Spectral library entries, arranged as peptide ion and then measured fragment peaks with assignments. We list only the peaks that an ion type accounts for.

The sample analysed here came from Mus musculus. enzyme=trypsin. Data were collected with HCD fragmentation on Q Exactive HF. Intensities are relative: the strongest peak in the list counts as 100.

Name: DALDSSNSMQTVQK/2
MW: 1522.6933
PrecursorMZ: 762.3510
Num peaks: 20
101.071 6 Imm-Q
129.102 100 y1-H2O
130.086 15 y1-NH3
147.113 18 y1
159.076 32 a2
187.071 47 b2
257.160 14 y2-H2O
258.144 17 y2-NH3
275.171 17 y2
300.155 12 b3
374.239 8 y3
475.286 18 y4
603.339 12 y5
734.384 10 y6
772.309 5 b8-H2O
821.414 10 y7
935.460 18 y8
1022.488 15 y9
1109.521 22 y10
1224.545 23 y11
Estimated probability: 99%

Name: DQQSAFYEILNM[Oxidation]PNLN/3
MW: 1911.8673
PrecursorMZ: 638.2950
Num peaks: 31
101.071 16 Imm-Q
102.055 26 Imm-E
120.081 58 Imm-F
133.061 97 y1
136.075 100 Imm-Y
212.102 43 PN internal
216.098 7 a2
226.082 8 b2-H2O
227.066 7 b2-NH3
228.133 12 y2-H2O
229.118 8 y2-NH3
244.093 29 b2
246.144 12 y2
257.124 11 QQ internal
262.084 25 NM[Oxidation] internal
293.112 23 YE internal
325.187 16 PNL internal
372.150 11 b3
375.167 12 LNM[Oxidation] internal
434.204 6 QSAF internal
439.228 7 y4-H2O
440.213 22 y4-NH3
441.172 10 b4-H2O
457.240 30 y4
512.208 15 b5-H2O
530.221 11 b5
660.266 7 b6-NH3
677.286 9 b6
840.347 12 b7
951.375 6 b8-H2O
969.389 9 b8
Estimated probability: 99%

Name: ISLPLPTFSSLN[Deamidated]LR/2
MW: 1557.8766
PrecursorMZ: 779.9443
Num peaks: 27
120.081 15 Imm-F
171.112 8 PT-CO internal
173.128 4 a2
175.118 6 y1
181.097 4 PT-H2O internal
183.112 10 b2-H2O
183.149 50 LP-CO internal
199.107 12 PT internal
201.123 16 b2
211.143 29 LP internal
280.165 7 SLP-H2O internal
288.202 100 y2
296.196 12 b3-H2O
298.175 7 SLP internal
324.227 7 LPL internal
393.247 11 b4-H2O
403.229 9 y3
411.259 4 b4
518.278 5 y9(2+)
603.345 5 y5
690.374 9 y6
837.442 13 y7
938.489 8 y8
1035.546 76 y9
1148.622 7 y10
1245.685 31 y11
1445.784 4 y13
Estimated probability: 99%